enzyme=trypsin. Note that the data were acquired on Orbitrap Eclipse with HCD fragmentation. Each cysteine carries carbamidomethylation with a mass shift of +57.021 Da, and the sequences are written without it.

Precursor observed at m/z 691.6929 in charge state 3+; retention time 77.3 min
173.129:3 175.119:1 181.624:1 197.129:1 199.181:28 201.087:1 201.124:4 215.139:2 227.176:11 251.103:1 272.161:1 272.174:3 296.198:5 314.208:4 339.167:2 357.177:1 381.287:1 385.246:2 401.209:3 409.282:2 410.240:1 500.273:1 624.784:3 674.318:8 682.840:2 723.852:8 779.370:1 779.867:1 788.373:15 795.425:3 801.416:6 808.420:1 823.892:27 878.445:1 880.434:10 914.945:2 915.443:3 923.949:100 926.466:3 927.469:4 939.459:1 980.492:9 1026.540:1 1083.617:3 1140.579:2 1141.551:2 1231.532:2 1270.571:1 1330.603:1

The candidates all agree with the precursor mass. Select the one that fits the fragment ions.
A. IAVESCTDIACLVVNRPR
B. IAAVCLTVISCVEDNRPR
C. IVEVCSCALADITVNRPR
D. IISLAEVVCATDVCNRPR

Answer: D, IISLAEVVCATDVCNRPR. Matched b and y ions by option: 4 for A, 3 for B, 3 for C and 14 for D.

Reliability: confident, 99%
Peak assignments: 173.129 is int IS-CO; 175.119 is y1; 199.181 is a2; 201.087 is int AE; 201.124 is int IS; 227.176 is b2; 272.161 is int SLA; 272.174 is y2; 296.198 is b3-H2O; 314.208 is b3; 385.246 is int ISLA; 401.209 is y6++; 409.282 is b4-H2O; 624.784 is y10++; 674.318 is y11++; 723.852 is y12++; 779.370 is y13-H2O++; 779.867 is y13-NH3++; 788.373 is y13++; 801.416 is y6; 823.892 is y14++; 880.434 is y15++; 914.945 is y16-H2O++; 915.443 is y16-NH3++; 923.949 is y16++; 980.492 is y17++; 1231.532 is y10-NH3; 1330.603 is y11-NH3